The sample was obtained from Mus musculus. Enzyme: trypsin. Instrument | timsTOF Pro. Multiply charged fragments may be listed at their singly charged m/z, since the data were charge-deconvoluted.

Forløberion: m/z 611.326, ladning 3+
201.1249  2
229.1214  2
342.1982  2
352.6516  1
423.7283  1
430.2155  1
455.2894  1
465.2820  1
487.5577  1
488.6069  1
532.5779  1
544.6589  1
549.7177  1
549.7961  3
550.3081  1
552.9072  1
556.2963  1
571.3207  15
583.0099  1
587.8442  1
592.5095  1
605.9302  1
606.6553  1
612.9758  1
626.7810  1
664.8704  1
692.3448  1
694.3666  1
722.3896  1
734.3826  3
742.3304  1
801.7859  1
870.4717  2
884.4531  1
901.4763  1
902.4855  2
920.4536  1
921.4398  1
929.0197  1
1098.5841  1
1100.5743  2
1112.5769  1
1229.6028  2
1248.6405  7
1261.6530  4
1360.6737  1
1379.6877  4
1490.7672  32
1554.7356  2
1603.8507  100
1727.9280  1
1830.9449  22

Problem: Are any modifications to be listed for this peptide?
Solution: Yes: hydroxyisobutyrylation on K8.

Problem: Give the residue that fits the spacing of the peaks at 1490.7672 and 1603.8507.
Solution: The spacing of 113.0835 matches leucine or isoleucine (L/I), whose residue mass is 113.0841.

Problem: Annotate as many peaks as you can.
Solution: {"1603.8507": "y12", "1490.7672": "y11", "571.3207": "y5", "1248.6405": "y9", "1261.6530": "b9", "734.3826": "y6", "549.7961": "b8^2", "201.1249": "a2", "229.1214": "b2", "455.2894": "b4", "1098.5841": "b8", "884.4531": "b7", "556.2963": "y8^2"}

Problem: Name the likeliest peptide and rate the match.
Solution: DILIEHYK(+86.04)YPEGIR (0.90)

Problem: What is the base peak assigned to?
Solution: That peak, m/z 1603.8507, is y12: the last 12 residues (LIEHYKYPEGIR), charge 1+.